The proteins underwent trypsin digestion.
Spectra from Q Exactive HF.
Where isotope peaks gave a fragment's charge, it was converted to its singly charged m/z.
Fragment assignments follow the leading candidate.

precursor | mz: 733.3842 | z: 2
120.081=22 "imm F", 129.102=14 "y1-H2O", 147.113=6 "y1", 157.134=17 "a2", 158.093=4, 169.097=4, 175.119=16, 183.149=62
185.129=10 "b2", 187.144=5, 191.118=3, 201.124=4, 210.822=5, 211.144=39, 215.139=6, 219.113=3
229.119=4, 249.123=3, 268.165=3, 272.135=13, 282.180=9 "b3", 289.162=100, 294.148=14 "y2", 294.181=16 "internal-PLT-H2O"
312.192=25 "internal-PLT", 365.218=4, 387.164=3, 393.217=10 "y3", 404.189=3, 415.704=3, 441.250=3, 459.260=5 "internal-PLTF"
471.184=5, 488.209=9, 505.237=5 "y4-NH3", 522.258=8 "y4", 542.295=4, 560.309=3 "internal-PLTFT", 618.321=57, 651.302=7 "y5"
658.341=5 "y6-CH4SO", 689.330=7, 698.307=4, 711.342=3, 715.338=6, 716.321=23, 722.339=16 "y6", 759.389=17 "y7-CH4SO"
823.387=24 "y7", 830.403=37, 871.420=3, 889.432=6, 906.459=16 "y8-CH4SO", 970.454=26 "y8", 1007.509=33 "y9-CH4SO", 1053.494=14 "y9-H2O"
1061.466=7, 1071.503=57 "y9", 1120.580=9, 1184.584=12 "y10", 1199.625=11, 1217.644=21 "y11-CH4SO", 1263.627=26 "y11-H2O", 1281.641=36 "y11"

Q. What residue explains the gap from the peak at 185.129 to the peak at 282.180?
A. Here the gap is 97.051, a match for proline (P) with its residue mass of 97.053.

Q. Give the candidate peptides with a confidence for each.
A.
- IAPLTFTAEEVM[Oxidation]K (confidence 0.99)

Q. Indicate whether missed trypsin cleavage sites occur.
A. No.